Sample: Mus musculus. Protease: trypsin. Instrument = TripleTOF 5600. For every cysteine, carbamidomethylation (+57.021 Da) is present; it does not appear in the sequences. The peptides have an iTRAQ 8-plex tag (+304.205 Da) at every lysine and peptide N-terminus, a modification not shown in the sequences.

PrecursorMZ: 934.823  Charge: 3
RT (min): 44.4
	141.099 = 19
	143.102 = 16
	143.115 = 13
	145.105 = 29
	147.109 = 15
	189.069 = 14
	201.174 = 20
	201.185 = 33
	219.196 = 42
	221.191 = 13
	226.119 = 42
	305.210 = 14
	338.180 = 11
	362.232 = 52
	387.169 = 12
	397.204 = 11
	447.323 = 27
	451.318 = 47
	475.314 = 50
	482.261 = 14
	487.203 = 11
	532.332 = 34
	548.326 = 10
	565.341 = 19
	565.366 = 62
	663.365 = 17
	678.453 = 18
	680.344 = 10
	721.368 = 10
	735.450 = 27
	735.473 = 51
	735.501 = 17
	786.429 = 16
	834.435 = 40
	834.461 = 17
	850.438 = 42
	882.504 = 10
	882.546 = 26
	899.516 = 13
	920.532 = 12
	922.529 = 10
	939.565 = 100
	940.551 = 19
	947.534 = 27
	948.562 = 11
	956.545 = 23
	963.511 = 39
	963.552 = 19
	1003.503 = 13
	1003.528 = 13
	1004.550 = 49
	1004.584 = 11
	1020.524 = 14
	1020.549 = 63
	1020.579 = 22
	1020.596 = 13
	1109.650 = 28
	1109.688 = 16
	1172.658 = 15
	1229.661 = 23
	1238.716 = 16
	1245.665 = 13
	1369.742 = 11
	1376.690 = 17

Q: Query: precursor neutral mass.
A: 2801.447 Da = 3 × (m/z − 1.00728).

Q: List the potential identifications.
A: GIGM[Oxidation]GNLGPAGMGMEGIGFGINK
Est. probability: 0.85
Also possible: GIGMGNLGPAGM[Oxidation]GMEGIGFGINK (0.10)

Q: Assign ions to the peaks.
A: int. GM 189.069, int. GPA 226.119, tag ion 305.210, b1 362.232, a2 447.323, y1 451.318, b2 475.314, b3 532.332, y2-NH3 548.326, y2 565.366, y3 678.453, y4 735.473, y14-H2O++ 834.435, b6 850.438, y5 882.546, y6-NH3 922.529, y6 939.565, b8-CH4SO 956.545, b7 963.511, b8-NH3 1003.528, b8 1020.549, y8 1109.650, y9 1238.716, b11 1245.665, y10 1369.742, b12 1376.690

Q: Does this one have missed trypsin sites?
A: No, none.

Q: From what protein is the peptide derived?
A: Heterogeneous nuclear ribonucleoprotein M (Hnrnpm, Q9D0E1), residues 322 to 344.